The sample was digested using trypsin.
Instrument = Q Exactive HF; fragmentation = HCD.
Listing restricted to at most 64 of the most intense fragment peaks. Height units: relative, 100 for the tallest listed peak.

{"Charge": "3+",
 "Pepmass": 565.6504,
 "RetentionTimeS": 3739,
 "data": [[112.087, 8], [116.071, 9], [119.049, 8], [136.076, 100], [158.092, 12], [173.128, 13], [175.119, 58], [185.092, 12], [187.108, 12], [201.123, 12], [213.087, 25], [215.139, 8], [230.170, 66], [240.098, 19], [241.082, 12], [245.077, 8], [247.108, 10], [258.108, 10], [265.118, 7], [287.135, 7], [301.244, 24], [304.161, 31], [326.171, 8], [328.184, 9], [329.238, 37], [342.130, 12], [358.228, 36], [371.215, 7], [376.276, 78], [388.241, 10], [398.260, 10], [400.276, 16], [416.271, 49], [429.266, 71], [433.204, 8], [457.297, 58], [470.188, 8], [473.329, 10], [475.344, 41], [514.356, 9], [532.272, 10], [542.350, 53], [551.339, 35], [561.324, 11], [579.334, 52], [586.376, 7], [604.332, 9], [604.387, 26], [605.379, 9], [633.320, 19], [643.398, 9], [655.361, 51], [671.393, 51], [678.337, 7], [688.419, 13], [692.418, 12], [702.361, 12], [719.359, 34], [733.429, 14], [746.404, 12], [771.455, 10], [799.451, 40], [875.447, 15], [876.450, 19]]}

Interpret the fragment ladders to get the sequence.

The precursor ion (m/z 565.6504, charge 3+) has a neutral mass of 1693.929 Da.

Series: y; read from: C-terminus; start: water plus a proton (19.018):
y1 376.276: +357.258 = K(+229.16)
y2 475.344: +99.068 = V
y3 604.387: +129.043 = E
y4 733.429: +129.042 = E
The gap from the last y ion to the whole peptide (MH+) is 961.51, which corresponds to a stretch that the mass alone does not identify

b-ion series, N-terminus onward, starting at 1.007 (a proton):
b1 358.228: +357.221 = Q with the terminal +229.16
b2 429.266: +71.038 = A
b3 542.350: +113.084 = L/I
b4 671.393: +129.043 = E
b5 799.451: +128.058 = Q

Given the precursor mass, the b ion at 799.451 and the y ion at 733.429 break bonds that are 163.06 apart: Y

Calculated mass 1693.929 Da; matched peptide (+229.16)-QALEQYEEVK(+229.16). The ladders do not distinguish L from I.

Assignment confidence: near certain
Peak assignments: 136.076 = immonium Y; 230.170 = intact tag; 358.228 = b1; 376.276 = y1; 429.266 = b2; 475.344 = y2; 514.356 = a3; 542.350 = b3; 586.376 = y3-H2O; 604.387 = y3; 643.398 = a4; 671.393 = b4; 733.429 = y4; 771.455 = a5; 799.451 = b5
Apparently also in the isolation window: (+229.16)-VAGM(+15.99)DVELTVEER/3 at m/z 564.96, with 175.119 = y1; 304.161 = y2; 400.276 = b2; 433.204 = y3; 457.297 = b3; 532.272 = y4; 604.332 = b4; 633.320 = y5; 719.359 = b5; 746.404 = y6; 875.447 = y7